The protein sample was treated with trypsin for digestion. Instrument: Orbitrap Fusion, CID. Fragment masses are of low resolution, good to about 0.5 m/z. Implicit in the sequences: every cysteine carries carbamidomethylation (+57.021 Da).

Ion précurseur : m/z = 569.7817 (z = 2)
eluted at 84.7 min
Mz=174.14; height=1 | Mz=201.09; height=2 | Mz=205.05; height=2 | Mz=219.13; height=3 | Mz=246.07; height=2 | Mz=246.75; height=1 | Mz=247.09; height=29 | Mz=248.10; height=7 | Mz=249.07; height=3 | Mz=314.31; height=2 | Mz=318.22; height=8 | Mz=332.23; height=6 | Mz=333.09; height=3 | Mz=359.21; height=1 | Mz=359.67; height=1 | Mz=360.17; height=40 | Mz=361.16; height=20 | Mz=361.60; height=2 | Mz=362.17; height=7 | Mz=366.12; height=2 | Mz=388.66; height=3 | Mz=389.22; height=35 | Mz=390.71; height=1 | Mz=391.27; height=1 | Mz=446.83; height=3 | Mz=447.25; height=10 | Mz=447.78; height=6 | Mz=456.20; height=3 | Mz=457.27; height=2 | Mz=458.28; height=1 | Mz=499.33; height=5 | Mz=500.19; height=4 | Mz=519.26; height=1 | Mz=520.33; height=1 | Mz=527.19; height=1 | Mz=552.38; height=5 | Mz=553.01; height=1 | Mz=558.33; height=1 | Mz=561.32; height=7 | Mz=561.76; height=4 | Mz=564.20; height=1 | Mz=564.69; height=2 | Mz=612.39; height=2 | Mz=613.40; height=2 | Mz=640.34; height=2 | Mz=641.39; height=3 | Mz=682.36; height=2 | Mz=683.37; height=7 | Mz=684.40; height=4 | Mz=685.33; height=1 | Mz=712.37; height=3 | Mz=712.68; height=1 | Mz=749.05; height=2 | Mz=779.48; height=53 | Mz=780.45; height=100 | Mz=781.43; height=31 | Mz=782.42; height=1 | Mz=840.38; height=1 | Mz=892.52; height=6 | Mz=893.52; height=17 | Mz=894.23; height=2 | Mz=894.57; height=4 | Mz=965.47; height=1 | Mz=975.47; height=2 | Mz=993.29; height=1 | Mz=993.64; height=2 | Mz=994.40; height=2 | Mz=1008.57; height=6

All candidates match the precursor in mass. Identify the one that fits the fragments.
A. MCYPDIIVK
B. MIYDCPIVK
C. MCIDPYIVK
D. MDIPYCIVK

MDIPYCIVK (D).

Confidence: high, 99%
Identified fragments: 219.13 a2, 247.09 b2, 332.23 a3, 360.17 b3, 447.25 y7++, 457.27 b4, 682.36 y5, 779.48 y6, 780.45 b6, 781.43 b6 isotope, 892.52 y7, 893.52 b7